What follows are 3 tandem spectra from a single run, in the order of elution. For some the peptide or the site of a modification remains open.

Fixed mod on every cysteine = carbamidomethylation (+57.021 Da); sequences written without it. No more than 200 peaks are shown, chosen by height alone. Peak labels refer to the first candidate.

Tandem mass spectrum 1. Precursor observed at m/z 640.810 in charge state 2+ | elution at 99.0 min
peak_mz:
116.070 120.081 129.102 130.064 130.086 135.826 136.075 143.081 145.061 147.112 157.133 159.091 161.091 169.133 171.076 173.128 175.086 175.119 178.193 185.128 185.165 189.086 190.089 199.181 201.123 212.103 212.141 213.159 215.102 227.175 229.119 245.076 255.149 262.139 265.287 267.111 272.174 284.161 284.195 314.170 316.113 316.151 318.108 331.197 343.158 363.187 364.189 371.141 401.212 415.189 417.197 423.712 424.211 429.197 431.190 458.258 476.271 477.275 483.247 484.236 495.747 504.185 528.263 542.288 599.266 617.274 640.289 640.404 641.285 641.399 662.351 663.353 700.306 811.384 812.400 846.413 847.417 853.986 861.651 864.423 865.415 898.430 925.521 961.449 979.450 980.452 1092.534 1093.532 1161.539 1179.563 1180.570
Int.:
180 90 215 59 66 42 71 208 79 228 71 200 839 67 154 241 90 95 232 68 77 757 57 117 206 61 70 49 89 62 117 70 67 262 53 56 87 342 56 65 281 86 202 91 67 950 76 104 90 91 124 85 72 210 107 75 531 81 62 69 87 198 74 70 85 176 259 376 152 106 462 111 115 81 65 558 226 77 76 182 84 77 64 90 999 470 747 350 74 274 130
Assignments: 147.112 = y(1), 262.139 = y(2), 363.187 = y(3), 476.271 = y(4), 662.351 = y(5), 864.423 = y(6), 979.450 = y(7), 1092.534 = y(8), 1179.563 = y(9), 189.086 = b(2), 417.197 = b(4), 129.102 = y(1)-H2O, 130.086 = y(1)-NH3, 458.258 = y(4)-H2O, 846.413 = y(6)-H2O, 423.712 = y(6)-H2O^2+, 171.076 = b(2)-H2O, 284.161 = b(3)-H2O, 161.091 = a(2), 173.128 = internal-SL-CO, 201.123 = internal-SL, 229.119 = internal-LD, 316.151 = internal-SLD, 318.108 = internal-DW[+15.9949], 431.190 = internal-LDW[+15.9949], 504.185 = internal-DW[+15.9949]W, 617.274 = internal-LDW[+15.9949]W, 159.091 = imm. W, 190.089 = b(2) iso1, 364.189 = y(3) iso1, 424.211 = y(6)-H2O^2+ iso1, 477.275 = y(4) iso1, 663.353 = y(5) iso1, 847.417 = y(6)-H2O iso1, 980.452 = y(7) iso1, 1093.532 = y(8) iso1, 1180.570 = y(9) iso1
Interpretation: TSLDW[+15.9949]WITDK (moderate)

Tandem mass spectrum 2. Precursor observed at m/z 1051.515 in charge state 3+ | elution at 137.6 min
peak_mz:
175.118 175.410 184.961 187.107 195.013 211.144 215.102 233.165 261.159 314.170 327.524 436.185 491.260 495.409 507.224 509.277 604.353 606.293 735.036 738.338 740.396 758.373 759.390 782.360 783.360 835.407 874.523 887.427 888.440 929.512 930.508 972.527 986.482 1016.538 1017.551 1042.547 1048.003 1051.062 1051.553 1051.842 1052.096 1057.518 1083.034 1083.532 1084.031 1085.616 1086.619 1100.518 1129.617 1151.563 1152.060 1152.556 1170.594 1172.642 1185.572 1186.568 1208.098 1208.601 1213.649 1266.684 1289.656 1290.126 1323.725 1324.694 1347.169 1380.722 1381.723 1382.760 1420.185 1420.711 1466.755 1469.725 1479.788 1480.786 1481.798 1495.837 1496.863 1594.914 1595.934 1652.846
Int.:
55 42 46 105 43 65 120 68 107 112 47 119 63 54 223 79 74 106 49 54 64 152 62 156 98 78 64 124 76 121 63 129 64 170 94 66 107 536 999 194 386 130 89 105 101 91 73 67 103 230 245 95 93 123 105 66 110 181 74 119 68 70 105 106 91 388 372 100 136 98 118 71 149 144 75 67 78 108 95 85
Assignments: no assignments
Interpretation: no peptide assigned

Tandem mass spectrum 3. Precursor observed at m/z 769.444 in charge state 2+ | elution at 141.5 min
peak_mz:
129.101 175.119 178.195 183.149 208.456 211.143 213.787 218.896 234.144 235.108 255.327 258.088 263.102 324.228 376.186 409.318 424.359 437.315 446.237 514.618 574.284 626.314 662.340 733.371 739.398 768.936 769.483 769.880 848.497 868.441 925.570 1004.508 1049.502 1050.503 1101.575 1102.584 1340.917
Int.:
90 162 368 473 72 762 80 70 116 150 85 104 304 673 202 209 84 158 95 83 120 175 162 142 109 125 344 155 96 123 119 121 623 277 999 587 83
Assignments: 234.144 = y(2), 662.340 = y(6), 733.371 = y(7), 1101.575 = y(11), 211.143 = b(2), 324.228 = b(3), 437.315 = b(4), 129.101 = y(1)-H2O, 183.149 = a(2), 409.318 = a(4), 1102.584 = y(11) iso1
Interpretation: LPLLPGTIAGEIESK (very strong)
PTMs: none
Backbone bonds with an ion: 6 of 14
Cleavage: one end was not made by the enzyme

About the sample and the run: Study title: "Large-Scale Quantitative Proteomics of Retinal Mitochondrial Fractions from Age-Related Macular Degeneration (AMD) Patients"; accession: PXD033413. The sample derives from Homo sapiens. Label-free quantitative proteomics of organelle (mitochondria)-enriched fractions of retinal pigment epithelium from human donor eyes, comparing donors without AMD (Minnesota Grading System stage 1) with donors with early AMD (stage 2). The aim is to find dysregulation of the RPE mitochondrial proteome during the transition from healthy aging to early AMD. Conditions of this sample: material: retinal pigment epithelium, organelle-enriched fraction; clinical group: early AMD (Minnesota Grading System stage 2). Proteins were proteolysed with trypsin. Instrument = Orbitrap Fusion Lumos.